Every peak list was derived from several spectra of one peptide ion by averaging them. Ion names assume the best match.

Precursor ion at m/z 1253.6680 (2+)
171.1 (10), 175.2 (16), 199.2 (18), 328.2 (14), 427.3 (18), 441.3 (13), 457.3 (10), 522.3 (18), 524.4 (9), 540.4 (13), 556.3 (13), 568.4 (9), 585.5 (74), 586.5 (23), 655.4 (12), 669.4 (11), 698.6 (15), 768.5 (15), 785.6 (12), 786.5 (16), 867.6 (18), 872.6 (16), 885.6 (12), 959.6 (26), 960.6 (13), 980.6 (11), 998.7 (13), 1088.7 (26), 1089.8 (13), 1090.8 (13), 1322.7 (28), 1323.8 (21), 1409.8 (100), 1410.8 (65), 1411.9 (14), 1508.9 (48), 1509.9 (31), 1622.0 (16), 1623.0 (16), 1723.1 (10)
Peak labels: [(175.2, "y1 +R"), (585.5, "y5"), (698.6, "y6 +L"), (785.6, "y7 +S"), (872.6, "y8 +S"), (959.6, "y9 +S"), (1088.7, "y10 +E"), (1322.7, "y12 +AY"), (1409.8, "y13 +S"), (1508.9, "y14 +V"), (1622.0, "y15 +L"), (1723.1, "y16 +T"), (199.2, "b2 +VV"), (427.3, "b4 +LD"), (540.4, "b5 +L"), (655.4, "b6 +D"), (885.6, "b8 +ET"), (998.7, "b9 +L"), (568.4, "y5-NH3"), (768.5, "y7-NH3"), (522.3, "b5-H2O"), (867.6, "b8-H2O"), (980.6, "b9-H2O"), (171.1, "a2"), (586.5, "y5 M+1"), (960.6, "y9 M+1"), (1089.8, "y10 M+1"), (1323.8, "y12 M+1"), (1410.8, "y13 M+1"), (1509.9, "y14 M+1"), (1623.0, "y15 M+1")]
Best hit: VVLDLDETLVSAYESSSLPTIVR
Estimated probability: 0.99
Formula: C111H184N26O39; Intensity explained: 87%; Bond coverage: 16 of 22

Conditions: Organism(s): Zea mays. Which fragmentation method? HCD. Fragments were measured at unit resolution, so match them within 0.5 m/z.